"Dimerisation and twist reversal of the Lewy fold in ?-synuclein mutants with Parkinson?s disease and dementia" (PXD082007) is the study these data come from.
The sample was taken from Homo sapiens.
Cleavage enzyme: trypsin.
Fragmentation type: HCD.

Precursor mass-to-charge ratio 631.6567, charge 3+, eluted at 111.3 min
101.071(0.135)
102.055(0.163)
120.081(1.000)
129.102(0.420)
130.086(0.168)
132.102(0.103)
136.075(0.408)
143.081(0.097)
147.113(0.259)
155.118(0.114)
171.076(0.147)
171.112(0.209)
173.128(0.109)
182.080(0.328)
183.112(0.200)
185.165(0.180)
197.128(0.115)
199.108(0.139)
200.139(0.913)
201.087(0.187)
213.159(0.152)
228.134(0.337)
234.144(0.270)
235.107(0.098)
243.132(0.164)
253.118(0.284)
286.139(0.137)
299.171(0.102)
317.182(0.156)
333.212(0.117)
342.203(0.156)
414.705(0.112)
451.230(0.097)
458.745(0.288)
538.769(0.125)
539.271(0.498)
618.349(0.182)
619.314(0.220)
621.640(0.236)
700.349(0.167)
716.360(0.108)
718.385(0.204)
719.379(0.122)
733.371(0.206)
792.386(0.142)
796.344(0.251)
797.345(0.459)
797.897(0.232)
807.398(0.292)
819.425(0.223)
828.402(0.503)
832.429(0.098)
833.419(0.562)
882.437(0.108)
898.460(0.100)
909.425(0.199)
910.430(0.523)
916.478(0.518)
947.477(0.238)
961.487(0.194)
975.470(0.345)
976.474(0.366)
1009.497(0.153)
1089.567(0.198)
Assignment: NLAYENVKEVDGLDVSK 0.99
Elemental formula: C82H133N21O30
Cleavages seen: 9 of 16
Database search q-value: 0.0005
Protein's organism: Homo sapiens
Explained peaks:
101.071(0.135) (unknown)
102.055(0.163) (imm E)
120.081(1.000) (unknown)
129.102(0.420) (y1-H2O)
130.086(0.168) (y1-NH3)
132.102(0.103) (unknown)
136.075(0.408) (imm Y)
143.081(0.097) (unknown)
147.113(0.259) (y1)
155.118(0.114) (unknown)
171.076(0.147) (unknown)
171.112(0.209) (unknown)
173.128(0.109) (unknown)
182.080(0.328) (unknown)
183.112(0.200) (unknown)
185.165(0.180) (unknown)
197.128(0.115) (unknown)
199.108(0.139) (unknown)
200.139(0.913) (a2)
201.087(0.187) (unknown)
213.159(0.152) (unknown)
228.134(0.337) (b2)
234.144(0.270) (y2)
235.107(0.098) (unknown)
243.132(0.164) (unknown)
253.118(0.284) (unknown)
286.139(0.137) (DGL internal)
299.171(0.102) (b3)
317.182(0.156) (unknown)
333.212(0.117) (y3)
342.203(0.156) (unknown)
414.705(0.112) (unknown)
451.230(0.097) (unknown)
458.745(0.288) (unknown)
538.769(0.125) (unknown)
539.271(0.498) (unknown)
618.349(0.182) (y6)
619.314(0.220) (unknown)
621.640(0.236) (unknown)
700.349(0.167) (unknown)
716.360(0.108) (unknown)
718.385(0.204) (unknown)
719.379(0.122) (unknown)
733.371(0.206) (y7)
792.386(0.142) (unknown)
796.344(0.251) (unknown)
797.345(0.459) (unknown)
797.897(0.232) (y14++)
807.398(0.292) (unknown)
819.425(0.223) (unknown)
828.402(0.503) (unknown)
832.429(0.098) (unknown)
833.419(0.562) (y15++)
882.437(0.108) (unknown)
898.460(0.100) (unknown)
909.425(0.199) (unknown)
910.430(0.523) (unknown)
916.478(0.518) (unknown)
947.477(0.238) (unknown)
961.487(0.194) (y9)
975.470(0.345) (unknown)
976.474(0.366) (unknown)
1009.497(0.153) (unknown)
1089.567(0.198) (y10)